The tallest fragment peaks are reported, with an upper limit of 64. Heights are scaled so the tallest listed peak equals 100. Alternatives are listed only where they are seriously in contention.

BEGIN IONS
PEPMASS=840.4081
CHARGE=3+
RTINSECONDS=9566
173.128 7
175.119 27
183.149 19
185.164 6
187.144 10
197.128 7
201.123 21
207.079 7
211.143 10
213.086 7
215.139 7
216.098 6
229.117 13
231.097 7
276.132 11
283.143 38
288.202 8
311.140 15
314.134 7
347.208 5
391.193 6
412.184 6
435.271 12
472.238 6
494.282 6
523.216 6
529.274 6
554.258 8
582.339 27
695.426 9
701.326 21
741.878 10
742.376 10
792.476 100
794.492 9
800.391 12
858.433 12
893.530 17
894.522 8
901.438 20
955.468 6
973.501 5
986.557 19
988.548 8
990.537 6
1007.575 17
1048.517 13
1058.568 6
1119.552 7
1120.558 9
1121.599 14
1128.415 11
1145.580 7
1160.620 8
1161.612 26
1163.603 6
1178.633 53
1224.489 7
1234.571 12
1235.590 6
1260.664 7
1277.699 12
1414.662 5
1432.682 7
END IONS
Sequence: AGFVLDEGLANPTDAFTVFYSER [almost certain]
Mods: none
Elemental formula: C115H167N27O37
Matched intensity: 20%
Protein: N-acyl-aliphatic-L-amino acid amidohydrolase (Acy1, A0A0R4J050)
Location: 169-191
Organism: Mus musculus
Residues whose order the peaks leave open: A1-F3, V4-A10, P12-T13, S21-E22
Fragment matches:
* 175.12 = y1
* 276.13 = b3
* 391.19 = y3
* 554.26 = y4
* 701.33 = y5
* 800.39 = y6
* 901.44 = y7
* 973.50 = b10
* 1048.52 = y8
* 1119.55 = y9
* 1120.56 = y9 iso1
* 1234.57 = y10
* 1414.66 = y12-H2O
* 1432.68 = y12
Likely co-fragmented peptide: FYTEDGNWDLVGNNTPIFFIR, charge 3, m/z 840.07; its peaks: y2 288.20, b2 311.14, b3 412.18, y3 435.27, y4 582.34, y5 695.43, y6 792.48, y7 893.53, y10 1178.63, y11 1277.70

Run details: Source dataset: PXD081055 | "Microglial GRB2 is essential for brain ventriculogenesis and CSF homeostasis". The sample analysed here came from Mus musculus. Whole brain lysed in RIPA, reduced, alkylated, chloroform/methanol precipitated, LysC/trypsin digested, C18 desalted; nanoLC (nanoACQUITY C18, 180 min gradient) on Q Exactive Plus, data-dependent top-20 HCD, label-free quantification. Enzyme: trypsin. The peptide ions were fragmented by HCD; the mass spectrometer was Q Exactive Plus.